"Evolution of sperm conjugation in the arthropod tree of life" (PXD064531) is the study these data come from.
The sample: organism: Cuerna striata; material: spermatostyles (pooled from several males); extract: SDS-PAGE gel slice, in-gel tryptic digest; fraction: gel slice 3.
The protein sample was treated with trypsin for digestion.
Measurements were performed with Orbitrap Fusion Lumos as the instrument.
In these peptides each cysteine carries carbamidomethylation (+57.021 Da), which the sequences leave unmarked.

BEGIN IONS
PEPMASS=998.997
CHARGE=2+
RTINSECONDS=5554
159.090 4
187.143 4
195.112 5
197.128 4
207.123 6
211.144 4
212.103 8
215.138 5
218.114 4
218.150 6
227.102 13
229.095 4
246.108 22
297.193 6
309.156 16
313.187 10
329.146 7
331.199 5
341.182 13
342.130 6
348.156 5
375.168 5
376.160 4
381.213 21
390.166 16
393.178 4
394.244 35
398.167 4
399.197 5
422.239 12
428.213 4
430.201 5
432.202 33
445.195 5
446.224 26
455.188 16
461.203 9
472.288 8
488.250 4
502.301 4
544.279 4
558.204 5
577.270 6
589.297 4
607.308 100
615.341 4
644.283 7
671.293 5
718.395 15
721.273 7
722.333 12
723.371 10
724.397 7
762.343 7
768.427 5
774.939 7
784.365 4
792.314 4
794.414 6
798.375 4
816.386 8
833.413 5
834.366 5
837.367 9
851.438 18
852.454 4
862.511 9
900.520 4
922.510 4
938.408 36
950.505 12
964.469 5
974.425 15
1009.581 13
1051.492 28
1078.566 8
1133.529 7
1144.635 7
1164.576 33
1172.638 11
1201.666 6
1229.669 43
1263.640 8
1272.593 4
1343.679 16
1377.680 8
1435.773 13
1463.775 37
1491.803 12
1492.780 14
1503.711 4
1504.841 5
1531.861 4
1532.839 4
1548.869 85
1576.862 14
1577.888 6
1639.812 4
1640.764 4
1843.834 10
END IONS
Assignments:
  218.114 a3
  218.150 y2
  246.108 b3
  341.182 b4-H2O
  342.130 int DPE
  376.160 int FNN
  381.213 y3
  390.166 int PEY
  445.195 int ITDD
  461.203 int PEYA
  488.250 b5-H2O
  589.297 y5-H2O
  607.308 y5
  722.333 y6
  816.386 b8-NH3
  833.413 b8
  837.367 y7
  938.408 y8
  1051.492 y9
  1164.576 y10
  1263.640 y11
  1377.680 y12
Peptide matches:
* SGTIFNNVLITDDPEYAK [very strong, 99%]
Modified residues: none | Theoretical neutral mass: 1995.9789 Da | Bond coverage: 11 of 17 | Precursor neutral mass: 1995.979 Da
Probable second peptide in the scan: GPPDECPITQFIPDPCR, 2+, precursor 999.96. Ions: y3 432.202, y5 644.283, y11 1343.679, y12 1503.711